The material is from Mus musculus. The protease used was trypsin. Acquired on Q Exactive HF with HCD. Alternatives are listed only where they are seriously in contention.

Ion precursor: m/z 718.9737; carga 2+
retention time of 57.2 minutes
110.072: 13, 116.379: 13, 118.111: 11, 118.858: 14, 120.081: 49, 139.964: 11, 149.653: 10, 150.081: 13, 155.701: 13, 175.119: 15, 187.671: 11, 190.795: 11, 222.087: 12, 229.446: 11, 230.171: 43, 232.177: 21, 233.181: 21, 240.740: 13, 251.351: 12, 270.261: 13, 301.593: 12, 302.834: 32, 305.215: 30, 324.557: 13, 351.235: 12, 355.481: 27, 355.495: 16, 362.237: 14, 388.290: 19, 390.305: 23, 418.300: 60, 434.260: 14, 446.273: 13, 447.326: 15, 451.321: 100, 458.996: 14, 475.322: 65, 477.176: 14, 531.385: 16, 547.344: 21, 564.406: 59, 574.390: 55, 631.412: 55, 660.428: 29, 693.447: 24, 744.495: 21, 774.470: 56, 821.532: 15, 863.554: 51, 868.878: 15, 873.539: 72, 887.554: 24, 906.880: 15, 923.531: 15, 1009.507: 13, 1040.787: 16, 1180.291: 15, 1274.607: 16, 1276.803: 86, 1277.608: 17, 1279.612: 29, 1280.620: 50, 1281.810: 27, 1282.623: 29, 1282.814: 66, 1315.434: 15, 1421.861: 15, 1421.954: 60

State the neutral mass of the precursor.
Multiplying (m/z − 1.00728) by 2 gives a neutral mass of 1435.933 Da.

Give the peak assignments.
m/z 451.321: y1
m/z 873.539: b6
m/z 475.322: b2
m/z 564.406: y2
m/z 631.412: b4
m/z 574.390: b3
m/z 863.554: y5
m/z 305.215: whole tag
m/z 693.447: y3
m/z 744.495: b5
m/z 447.326: a2
m/z 362.237: b1

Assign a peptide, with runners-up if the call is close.
(+304.21)-GLVGLELK(+304.21) - 99%

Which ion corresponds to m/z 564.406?
The identity of the m/z 564.406 peak is y2: the last 2 residues (LK), charge 1+.

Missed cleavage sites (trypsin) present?
Missed cleavages: none.